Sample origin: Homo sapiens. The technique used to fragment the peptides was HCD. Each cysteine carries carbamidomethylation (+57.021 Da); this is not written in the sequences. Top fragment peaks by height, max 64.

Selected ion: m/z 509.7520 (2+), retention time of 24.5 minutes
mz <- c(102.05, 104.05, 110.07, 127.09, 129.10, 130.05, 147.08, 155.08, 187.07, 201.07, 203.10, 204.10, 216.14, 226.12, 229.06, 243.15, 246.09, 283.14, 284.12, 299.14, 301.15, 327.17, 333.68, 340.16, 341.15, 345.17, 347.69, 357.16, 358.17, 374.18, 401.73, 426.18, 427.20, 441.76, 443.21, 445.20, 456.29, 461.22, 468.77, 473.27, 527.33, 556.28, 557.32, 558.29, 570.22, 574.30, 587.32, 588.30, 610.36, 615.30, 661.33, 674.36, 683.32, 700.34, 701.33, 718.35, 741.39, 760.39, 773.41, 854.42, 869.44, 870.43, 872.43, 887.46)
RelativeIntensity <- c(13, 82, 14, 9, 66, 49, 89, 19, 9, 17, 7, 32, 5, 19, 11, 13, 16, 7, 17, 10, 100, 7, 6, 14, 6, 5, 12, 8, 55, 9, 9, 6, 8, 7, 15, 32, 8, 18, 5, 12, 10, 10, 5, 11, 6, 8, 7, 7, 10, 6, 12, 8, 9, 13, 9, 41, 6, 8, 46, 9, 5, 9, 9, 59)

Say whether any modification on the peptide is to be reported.
None to report.

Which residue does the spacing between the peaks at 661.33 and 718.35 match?
The spacing of 57.02 matches glycine (G), whose residue mass is 57.02.

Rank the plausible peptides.
1. MNKSLSGPGQ (very strong, 99%)

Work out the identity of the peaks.
imm M (104.05), int GP-CO (127.09), y1-NH3 (130.05), y1 (147.08), int GP (155.08), y2-NH3 (187.07), y2 (204.10), int KS (216.14), b2-NH3 (229.06), int NK (243.15), b2 (246.09), y3-H2O (283.14), y3-NH3 (284.12), int SGPG (299.14), y3 (301.15), y4-H2O (340.16), y4-NH3 (341.15), b3-NH3 (357.16), y4 (358.17), b3 (374.18), y5-H2O (427.20), b4-H2O (443.21), y5 (445.20), b4 (461.22), b5-H2O (556.28), y6 (558.29), b5 (574.30), b6 (661.33), b7-H2O (700.34), b7-NH3 (701.33), b7 (718.35), y8 (773.41), b9-H2O (854.42), y9-NH3 (870.43), b9 (872.43), y9 (887.46)

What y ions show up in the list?
y1, y2, y3, y4, y5, y6, y8 and y9.

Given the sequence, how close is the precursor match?
Error -1.8 ppm vs. calculated m/z 509.7529.

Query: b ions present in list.
b2, b3, b4, b5, b6, b7 and b9.

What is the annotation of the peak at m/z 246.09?
For m/z 246.09, the assignment is b2: the first 2 residues (MN), charge 1+.